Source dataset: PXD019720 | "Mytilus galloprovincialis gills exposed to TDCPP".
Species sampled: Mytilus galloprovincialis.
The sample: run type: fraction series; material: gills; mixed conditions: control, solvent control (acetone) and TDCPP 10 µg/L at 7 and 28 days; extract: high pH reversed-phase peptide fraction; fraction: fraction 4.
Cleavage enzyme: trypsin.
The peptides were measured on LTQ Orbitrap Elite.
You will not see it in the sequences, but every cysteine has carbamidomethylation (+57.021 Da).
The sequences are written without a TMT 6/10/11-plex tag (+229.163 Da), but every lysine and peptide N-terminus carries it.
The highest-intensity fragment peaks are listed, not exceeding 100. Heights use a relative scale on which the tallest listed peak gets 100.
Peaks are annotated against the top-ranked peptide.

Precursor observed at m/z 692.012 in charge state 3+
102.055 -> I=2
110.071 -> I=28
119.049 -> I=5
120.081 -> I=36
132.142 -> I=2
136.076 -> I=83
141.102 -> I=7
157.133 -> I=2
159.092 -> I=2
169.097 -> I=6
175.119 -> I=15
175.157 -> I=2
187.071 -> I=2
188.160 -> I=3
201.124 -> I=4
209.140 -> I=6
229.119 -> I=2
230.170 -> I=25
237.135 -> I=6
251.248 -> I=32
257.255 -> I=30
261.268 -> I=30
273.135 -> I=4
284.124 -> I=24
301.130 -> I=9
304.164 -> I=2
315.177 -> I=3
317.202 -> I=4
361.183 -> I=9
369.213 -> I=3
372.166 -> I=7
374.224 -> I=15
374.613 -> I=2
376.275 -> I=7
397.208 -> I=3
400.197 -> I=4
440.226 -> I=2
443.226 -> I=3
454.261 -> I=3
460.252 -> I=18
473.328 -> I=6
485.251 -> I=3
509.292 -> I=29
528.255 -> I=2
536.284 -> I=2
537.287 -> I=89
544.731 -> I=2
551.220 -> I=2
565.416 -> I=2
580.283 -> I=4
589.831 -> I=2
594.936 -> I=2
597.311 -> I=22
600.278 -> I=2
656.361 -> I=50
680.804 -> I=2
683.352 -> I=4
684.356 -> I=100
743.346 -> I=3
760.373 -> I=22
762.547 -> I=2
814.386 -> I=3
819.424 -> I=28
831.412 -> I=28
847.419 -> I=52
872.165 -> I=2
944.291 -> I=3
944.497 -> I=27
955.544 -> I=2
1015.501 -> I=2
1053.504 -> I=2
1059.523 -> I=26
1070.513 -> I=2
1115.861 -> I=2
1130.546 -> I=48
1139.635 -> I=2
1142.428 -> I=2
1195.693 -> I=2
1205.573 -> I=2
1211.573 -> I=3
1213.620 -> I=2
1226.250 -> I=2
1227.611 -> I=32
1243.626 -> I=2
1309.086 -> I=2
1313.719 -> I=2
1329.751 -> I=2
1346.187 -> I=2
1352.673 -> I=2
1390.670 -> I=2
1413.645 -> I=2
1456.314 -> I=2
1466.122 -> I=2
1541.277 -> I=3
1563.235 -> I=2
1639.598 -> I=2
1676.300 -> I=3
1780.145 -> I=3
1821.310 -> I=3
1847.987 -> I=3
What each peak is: 684.356 is b4, 537.287 is b3, 136.076 is imm. Y, 847.419 is b5, 656.361 is a4, 1130.546 is b8, 120.081 is imm. F, 1227.611 is y11, 509.292 is a3, 819.424 is a5, 831.412 is y7, 110.071 is imm. H, 944.497 is y8, 1059.523 is y9, 230.170 is intact tag, 284.124 is int. PAD, 760.373 is y6, 597.311 is y5, 460.252 is y4, 374.224 is b2, 175.119 is y1, 301.130 is int. YH, 361.183 is y3, 372.166 is int. AYH, 141.102 is int. PA-28, 209.140 is int. HV-28, 169.097 is int. PA, 237.135 is int. HV, 317.202 is b1, 400.197 is int. YHV, 580.283 is y5-17, 201.124 is int. DL-28, 273.135 is int. YH-28, 814.386 is y7-17, 743.346 is y6-17, 397.208 is int. PADL, 443.226 is y4-17, 485.251 is int. LAYH, 1243.626 is b9, 229.119 is int. DL, 1390.670 is y12, 102.055 is imm. E, 304.164 is y2, 187.071 is int. AD, 1015.501 is b7
Suggested sequence: SGYFYPADLAYHVGER
Est. probability: 99%
Modified residues: only the fixed ones
Theoretical neutral mass: 2073.0159 Da
Explained intensity: 80%
Bond coverage: 14 of 15
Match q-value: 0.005
Taxon: Mytilus galloprovincialis
Observed mass: 2073.014 Da
Peptide ends: one end was not made by the enzyme